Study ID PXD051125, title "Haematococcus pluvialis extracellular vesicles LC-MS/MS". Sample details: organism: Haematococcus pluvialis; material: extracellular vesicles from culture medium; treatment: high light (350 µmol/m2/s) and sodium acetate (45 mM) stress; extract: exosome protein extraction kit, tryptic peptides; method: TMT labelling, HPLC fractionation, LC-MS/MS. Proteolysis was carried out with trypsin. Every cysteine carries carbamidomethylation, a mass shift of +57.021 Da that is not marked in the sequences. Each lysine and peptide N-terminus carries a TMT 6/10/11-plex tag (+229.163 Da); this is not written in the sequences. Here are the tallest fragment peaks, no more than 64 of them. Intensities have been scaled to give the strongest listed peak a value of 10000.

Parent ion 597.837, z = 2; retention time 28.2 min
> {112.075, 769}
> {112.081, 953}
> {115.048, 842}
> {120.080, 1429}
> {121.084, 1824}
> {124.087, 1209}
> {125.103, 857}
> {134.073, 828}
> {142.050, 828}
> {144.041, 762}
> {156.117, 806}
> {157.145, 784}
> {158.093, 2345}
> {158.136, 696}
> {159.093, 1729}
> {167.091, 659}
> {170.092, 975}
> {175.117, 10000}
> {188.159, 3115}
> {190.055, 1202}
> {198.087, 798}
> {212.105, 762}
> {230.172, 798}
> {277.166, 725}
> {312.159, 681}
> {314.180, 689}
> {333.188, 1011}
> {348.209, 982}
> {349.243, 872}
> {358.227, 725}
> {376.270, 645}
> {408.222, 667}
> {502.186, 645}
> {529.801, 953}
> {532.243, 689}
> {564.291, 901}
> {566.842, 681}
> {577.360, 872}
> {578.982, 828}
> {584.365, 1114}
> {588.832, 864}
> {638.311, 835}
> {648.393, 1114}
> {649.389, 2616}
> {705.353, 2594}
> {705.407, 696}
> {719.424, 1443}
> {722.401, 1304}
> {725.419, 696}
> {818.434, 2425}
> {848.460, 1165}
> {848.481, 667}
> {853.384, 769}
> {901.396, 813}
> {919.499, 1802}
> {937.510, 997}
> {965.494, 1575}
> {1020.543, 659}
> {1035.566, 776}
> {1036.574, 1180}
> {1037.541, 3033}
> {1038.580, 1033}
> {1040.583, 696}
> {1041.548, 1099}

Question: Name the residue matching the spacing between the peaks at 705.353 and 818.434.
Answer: Observed 113.081, residue mass 113.084, matched to leucine or isoleucine (L/I).

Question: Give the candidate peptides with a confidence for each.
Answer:
* FISAAEATR (confidence 99%)

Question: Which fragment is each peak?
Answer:
imm. F: 120.080
y1-NH3: 158.093
y1: 175.117
a1: 349.243
b3: 577.360
p-H2O++: 588.832
b4: 648.393
y7: 705.353
b5: 719.424
y8: 818.434
b6: 848.481
b7: 919.499
b8: 1020.543

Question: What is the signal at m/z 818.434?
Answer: Identity of m/z 818.434: y8 - the last 8 residues (ISAAEATR), charge 1+.

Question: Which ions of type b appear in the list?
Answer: b3, b4, b5, b6, b7 and b8.

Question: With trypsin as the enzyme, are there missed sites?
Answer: No missed cleavages.

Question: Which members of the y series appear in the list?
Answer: y1, y7 and y8.